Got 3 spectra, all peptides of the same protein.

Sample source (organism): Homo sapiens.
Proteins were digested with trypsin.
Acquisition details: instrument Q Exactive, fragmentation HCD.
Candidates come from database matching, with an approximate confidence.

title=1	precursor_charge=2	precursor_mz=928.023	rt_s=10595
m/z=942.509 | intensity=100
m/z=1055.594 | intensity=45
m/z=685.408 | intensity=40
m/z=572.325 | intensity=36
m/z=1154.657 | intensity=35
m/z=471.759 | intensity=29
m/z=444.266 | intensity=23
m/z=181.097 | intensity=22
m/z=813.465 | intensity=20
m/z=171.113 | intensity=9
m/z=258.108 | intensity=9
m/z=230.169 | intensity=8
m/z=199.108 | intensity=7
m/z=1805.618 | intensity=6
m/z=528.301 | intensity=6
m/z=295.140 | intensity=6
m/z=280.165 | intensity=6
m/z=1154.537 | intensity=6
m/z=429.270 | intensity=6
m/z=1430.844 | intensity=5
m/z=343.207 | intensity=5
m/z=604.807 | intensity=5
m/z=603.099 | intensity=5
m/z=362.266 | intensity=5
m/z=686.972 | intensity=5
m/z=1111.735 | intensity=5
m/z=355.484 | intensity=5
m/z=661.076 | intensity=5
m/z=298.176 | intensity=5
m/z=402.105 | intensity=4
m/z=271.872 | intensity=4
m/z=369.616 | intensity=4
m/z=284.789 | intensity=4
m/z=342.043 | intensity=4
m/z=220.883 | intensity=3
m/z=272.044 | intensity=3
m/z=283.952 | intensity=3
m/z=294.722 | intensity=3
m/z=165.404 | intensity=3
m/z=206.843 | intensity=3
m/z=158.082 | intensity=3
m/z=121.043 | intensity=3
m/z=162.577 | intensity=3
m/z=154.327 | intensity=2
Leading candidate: [TMT6plex]-VDQIQEIVTGNPTVI - very high, 99%
Peak labels: 171.11 int(PT-CO), 181.10 int(PT-H2O), 199.11 int(PT), 230.17 intact tag, 258.11 int(QE), 280.17 int(PTV-H2O), 298.18 int(PTV), 429.27 y4, 444.27 b2, 572.33 b3, 685.41 b4, 813.47 b5, 942.51 b6, 1055.59 b7, 1154.66 b8

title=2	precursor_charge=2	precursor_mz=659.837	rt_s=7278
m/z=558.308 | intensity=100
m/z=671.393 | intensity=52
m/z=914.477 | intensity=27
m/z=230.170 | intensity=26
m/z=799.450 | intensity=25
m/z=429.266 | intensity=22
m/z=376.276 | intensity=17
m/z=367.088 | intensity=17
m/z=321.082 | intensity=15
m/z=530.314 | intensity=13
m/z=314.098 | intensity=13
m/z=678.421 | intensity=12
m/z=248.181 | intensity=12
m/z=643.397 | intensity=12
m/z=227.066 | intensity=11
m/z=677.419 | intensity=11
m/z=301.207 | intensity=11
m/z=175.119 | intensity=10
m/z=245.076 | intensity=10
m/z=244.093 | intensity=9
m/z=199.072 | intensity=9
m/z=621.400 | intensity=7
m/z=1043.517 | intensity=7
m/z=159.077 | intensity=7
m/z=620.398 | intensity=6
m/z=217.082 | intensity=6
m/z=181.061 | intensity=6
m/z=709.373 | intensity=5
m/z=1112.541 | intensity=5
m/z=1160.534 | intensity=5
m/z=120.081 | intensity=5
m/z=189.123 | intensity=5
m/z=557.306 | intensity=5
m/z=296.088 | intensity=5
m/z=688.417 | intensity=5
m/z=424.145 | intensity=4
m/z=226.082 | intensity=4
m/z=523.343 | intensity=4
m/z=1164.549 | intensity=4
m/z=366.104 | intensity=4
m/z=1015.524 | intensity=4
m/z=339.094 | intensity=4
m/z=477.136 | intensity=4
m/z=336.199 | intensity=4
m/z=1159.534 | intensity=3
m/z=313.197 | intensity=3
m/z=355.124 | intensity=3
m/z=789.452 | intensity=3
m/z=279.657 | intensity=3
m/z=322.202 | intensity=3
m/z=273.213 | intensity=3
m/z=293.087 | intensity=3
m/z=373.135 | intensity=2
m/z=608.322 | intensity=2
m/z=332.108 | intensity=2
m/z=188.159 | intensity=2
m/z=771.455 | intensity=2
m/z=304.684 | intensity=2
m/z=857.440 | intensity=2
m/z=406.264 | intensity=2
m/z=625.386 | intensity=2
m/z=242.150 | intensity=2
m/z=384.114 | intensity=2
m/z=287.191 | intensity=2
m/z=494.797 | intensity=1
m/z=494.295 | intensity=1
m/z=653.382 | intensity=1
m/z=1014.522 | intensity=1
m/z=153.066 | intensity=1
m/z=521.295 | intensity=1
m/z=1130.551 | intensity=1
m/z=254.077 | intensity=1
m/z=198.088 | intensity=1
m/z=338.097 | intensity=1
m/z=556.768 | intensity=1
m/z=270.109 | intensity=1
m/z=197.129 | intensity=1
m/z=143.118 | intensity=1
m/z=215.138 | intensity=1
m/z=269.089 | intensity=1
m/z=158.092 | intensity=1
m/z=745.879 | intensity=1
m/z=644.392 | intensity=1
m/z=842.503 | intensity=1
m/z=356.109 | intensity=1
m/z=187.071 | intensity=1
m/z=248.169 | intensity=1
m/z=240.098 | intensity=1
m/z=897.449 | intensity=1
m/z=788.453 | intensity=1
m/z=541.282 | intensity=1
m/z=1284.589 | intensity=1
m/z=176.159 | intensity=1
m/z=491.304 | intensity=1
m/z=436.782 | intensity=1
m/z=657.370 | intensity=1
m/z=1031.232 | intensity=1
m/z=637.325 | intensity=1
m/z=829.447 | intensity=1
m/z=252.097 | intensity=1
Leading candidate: [TMT6plex]-AQEIQDESAV - very high, 99%
Peak labels: 159.08 int(SA), 189.12 y2, 199.07 int(ES-H2O), 217.08 int(ES), 227.07 int(DE-H2O), 230.17 intact tag, 242.15 int(IQ), 244.09 int(QD), 245.08 int(DE), 273.21 a1, 301.21 b1, 314.10 int(DES-H2O), 332.11 int(DES), 355.12 int(QDE-H2O), 373.14 int(QDE), 429.27 b2, 530.31 a3, 541.28 b3-NH3, 558.31 b3, 643.40 a4, 653.38 b4-H2O, 671.39 b4, 771.46 a5, 799.45 b5, 897.45 b6-NH3, 914.48 b6, 1015.52 a7, 1043.52 b7, 1112.54 b8-H2O, 1130.55 b8

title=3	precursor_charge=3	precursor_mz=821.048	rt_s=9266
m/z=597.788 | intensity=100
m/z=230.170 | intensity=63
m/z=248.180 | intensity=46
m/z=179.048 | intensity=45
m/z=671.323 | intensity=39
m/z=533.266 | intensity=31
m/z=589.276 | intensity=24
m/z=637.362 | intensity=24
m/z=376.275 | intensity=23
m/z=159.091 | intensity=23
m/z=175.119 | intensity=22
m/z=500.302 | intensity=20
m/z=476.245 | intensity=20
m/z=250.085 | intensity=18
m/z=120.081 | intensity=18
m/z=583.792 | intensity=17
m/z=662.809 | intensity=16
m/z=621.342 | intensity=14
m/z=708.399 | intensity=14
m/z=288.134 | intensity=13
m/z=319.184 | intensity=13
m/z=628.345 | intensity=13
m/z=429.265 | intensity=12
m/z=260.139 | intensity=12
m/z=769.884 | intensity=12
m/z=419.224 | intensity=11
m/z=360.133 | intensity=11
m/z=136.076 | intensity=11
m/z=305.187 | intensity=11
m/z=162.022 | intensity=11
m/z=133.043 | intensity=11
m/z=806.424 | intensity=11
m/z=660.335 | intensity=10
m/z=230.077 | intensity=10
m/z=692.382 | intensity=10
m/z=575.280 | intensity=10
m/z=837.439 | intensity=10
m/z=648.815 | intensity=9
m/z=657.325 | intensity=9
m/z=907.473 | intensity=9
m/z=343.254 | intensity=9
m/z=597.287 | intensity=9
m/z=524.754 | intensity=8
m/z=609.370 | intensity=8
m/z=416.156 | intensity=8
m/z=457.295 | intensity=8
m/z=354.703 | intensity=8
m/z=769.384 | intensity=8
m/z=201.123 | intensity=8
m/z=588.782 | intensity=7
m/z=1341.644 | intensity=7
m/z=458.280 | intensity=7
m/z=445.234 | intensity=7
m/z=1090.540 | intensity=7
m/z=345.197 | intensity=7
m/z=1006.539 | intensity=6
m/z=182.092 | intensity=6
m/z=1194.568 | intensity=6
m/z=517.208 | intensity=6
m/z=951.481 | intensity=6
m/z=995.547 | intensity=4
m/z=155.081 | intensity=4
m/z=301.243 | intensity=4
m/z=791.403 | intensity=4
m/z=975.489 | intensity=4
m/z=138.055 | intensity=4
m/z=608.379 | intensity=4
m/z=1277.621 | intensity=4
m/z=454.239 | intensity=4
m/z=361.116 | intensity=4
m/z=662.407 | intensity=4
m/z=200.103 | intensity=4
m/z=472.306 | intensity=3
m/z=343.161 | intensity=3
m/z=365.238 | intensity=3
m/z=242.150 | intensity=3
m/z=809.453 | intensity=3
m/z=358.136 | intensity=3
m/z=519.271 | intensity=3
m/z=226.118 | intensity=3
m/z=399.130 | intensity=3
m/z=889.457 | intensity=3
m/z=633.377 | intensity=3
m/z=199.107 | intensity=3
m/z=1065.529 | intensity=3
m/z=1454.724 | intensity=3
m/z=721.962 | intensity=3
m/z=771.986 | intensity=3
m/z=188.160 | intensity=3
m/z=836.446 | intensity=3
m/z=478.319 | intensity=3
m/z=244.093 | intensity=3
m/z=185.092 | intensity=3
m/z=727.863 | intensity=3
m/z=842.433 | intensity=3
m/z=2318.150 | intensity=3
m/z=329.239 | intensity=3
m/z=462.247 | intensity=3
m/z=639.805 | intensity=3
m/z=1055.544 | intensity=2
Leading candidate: [TMT6plex]-AQAHAENNEFITWNDIQAC[Carbamidomethyl] - very high, 99%
Peak labels: 120.08 imm(F), 133.04 imm(C(cam)), 159.09 imm(W), 179.05 y1, 200.10 int(QA), 230.08 int(ND), 230.17 intact tag, 242.15 int(IQ), 244.09 int(EN), 250.09 y2, 260.14 int(TW-CO), 288.13 int(TW), 319.18 b4++, 343.16 int(NDI), 354.70 b5++, 358.14 int(ENN), 360.13 y3-H2O, 361.12 y3-NH3, 416.16 int(WND), 419.22 b6++, 429.27 b2, 472.31 a3, 476.25 b7++, 500.30 b3, 524.75 b8-NH3++, 533.27 b8++, 588.78 b9-H2O++, 589.28 b9-NH3++, 597.79 b9++, 609.37 a4, 637.36 b4, 662.81 b10-NH3++, 671.32 b10++, 708.40 b5, 727.86 b11++, 769.38 b12-H2O++, 769.88 b12-H2O++ 13C, 837.44 b6, 951.48 b7, 1065.53 b8, 1194.57 b9, 1341.64 b10, 1454.72 b11

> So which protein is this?
Ras GTPase-activating-like protein IQGAP1 (IQGAP1, P46940).